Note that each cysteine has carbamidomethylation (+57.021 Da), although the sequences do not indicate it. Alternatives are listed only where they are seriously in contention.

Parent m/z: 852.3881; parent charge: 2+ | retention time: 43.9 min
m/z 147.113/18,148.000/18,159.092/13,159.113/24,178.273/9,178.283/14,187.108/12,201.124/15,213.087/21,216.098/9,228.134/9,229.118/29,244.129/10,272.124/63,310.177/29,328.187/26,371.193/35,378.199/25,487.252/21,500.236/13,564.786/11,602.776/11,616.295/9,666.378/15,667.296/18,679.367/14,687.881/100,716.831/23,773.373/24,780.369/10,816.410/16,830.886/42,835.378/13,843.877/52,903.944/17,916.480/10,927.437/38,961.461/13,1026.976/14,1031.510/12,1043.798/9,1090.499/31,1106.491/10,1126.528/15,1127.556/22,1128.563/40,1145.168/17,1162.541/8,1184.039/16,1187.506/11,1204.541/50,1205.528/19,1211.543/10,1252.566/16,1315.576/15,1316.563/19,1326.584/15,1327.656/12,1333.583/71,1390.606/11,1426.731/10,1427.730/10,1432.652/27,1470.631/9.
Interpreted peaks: [(1333.583, "y11"), (272.124, "b2"), (843.877, "precursor-17(2+)"), (1204.541, "y10"), (927.437, "y8"), (371.193, "b3"), (1090.499, "y9"), (229.118, "int. VE"), (1432.652, "y12"), (378.199, "y4"), (773.373, "y13(2+)"), (716.831, "y12(2+)"), (1316.563, "y11-17"), (667.296, "y11(2+)"), (147.113, "y1"), (201.124, "int. VE-28"), (1315.576, "y11-18"), (1326.584, "b10"), (500.236, "b4"), (602.776, "y10(2+)"), (1187.506, "y10-17"), (780.369, "y7"), (244.129, "a2"), (1211.543, "b9"), (1470.631, "b12")]
Matches:
1) (carb)-DIVENYFMRDSGSK 0.85
Monoisotopic mass: 1702.7621 Da; Precursor mass error: -0.3 ppm; Explained intensity: 47%; Observed mass: 1702.762 Da

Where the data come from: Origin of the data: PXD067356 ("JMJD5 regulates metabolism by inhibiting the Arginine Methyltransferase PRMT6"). Species listed for the study: Homo sapiens and Mus musculus. Recorded for this sample: genotype: JMJD5 wild type. The protein sample was treated with trypsin for digestion. Mass spectrometer Orbitrap Fusion Lumos, fragmentation HCD.